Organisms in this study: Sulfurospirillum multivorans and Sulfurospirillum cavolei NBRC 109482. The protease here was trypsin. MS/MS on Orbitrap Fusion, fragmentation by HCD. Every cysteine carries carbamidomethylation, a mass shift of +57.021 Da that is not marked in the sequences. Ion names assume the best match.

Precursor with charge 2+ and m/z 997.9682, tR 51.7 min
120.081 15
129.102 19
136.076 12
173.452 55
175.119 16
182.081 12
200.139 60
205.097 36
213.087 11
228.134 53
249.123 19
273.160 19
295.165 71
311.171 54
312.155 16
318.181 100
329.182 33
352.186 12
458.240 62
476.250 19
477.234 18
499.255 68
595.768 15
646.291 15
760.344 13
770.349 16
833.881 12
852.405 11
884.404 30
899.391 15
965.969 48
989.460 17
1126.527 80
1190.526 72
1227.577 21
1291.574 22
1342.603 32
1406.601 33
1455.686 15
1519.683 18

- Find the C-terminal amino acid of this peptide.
  Arginine, R.

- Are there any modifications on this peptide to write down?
  Yes, the peptide has oxidation on M16.

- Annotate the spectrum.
  175.119 y1 +R
770.349 y6
899.391 y7 +E
1190.526 y10 +PGH
595.768 y10^2
1291.574 y11 +T
646.291 y11^2
1406.601 y12 +D
1519.683 y13 +I
760.344 y13^2
833.881 y14^2 +F
884.404 y15^2 +T
228.134 b2 +NI
329.182 b3 +T
476.250 b4 +F
1126.527 y10-64
1227.577 y11-64
1342.603 y12-64
1455.686 y13-64
852.405 y15-64^2
311.171 b3-18
312.155 b3-17
458.240 b4-18
200.139 a2
965.969 parent-64^2
989.460 parent-17^2
249.123 internal-TF
477.234 internal-TFID
120.081 imm. F

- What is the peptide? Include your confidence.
  NITFIDTPGHEAFTEM[Oxidation]R
How sure: 99%

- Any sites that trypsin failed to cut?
  There are none.

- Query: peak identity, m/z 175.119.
  Assignment for m/z 175.119: y1, i.e. the last residue (R), charge 1+.

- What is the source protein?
  Translation initiation factor IF-2 (infB, A0A2D3W764, Sulfurospirillum cavolei), residues 431 to 447; number of other genes with the same peptide: 1.

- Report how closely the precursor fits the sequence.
  Referenced to the computed m/z of 997.9675, the error is +0.7 ppm.